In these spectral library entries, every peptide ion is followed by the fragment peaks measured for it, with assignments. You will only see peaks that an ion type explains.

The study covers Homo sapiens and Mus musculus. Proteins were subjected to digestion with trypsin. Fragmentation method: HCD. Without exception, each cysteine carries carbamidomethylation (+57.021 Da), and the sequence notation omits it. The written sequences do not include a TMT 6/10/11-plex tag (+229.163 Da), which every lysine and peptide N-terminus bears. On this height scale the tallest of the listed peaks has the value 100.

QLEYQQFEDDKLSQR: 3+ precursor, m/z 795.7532
{120.081, 11} <Imm-F>; {136.076, 24} <Imm-Y>; {175.119, 39} <y1>; {230.170, 100} <tag ion>; {243.134, 6} <int. LE>;
{286.151, 5} <y2-NH3>; {292.130, 9} <int. YQ>; {303.178, 6} <y2>; {330.234, 26} <a1>; {358.229, 66} <b1>;
{390.210, 15} <y3>; {430.780, 53} <y5++>; {443.318, 8} <a2>; {471.314, 33} <b2>; {488.293, 33} <y6++>;
{503.294, 10} <y4>; {545.806, 8} <y7++>; {572.361, 10} <a3>; {600.356, 88} <b3>; {735.427, 6} <a4>;
{763.419, 29} <b4>; {790.083, 10} <p-NH3+++>; {790.414, 18} <p-NH3+++ isotope>; {803.414, 6} <y11-NH3++>; {860.551, 18} <y5>;
{863.479, 6} <a5>; {891.476, 23} <b5>; {893.455, 7} <y12++>; {893.954, 15} <y12++ isotope>; {975.574, 11} <y6>;
{1019.532, 13} <b6>; {1090.606, 6} <y7>; {1366.712, 7} <y9>; {1367.716, 8} <y9 isotope>; {1410.680, 5} <b9>;
{1411.679, 6} <b9 isotope>
How sure: confident, 99%